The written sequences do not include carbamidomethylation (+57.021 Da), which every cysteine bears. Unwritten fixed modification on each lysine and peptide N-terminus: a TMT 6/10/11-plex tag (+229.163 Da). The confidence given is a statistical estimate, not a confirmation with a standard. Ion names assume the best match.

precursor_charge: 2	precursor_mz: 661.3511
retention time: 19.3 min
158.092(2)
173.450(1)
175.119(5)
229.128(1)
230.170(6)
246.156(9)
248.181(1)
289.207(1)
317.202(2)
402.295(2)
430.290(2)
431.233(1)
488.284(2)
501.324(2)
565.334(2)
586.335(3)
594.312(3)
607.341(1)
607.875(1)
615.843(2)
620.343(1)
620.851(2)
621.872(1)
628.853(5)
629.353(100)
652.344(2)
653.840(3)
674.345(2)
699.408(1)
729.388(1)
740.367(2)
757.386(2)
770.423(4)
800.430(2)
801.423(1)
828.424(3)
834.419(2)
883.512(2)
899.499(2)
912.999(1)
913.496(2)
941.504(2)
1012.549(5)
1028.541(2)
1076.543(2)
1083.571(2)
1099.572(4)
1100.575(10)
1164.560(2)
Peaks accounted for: {"y1-NH3": 158.092, "y1": 175.119, "y2-NH3": 229.128, "cleaved tag": 230.170, "y2": 246.156, "a1": 289.207, "b1": 317.202, "a2": 402.295, "b2": 430.290, "y4": 488.284, "b3": 501.324, "precursor-CH4SO++": 629.353, "precursor-H2O++": 652.344, "y6": 674.345, "y7-CH4SO": 757.386, "b6-CH4SO": 770.423, "y8-CH4SO": 828.424, "b6": 834.419, "b7-CH4SO": 883.512, "y9-CH4SO": 941.504, "b8-CH4SO": 1012.549, "b8": 1076.543}
First choice: SLAM(ox)GELEAR
Reliability: 99%
Mods: oxidation on M4
Formula: C52[13C]4H97N14[15N]O19S
Monoisotopic mass: 1320.6910 Da
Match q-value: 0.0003
Neutral mass: 1320.688 Da

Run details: The sample analysed here came from Arabidopsis thaliana. The sample: material: seedling. Proteins were digested with trypsin. Spectra from Q Exactive, fragmentation method HCD.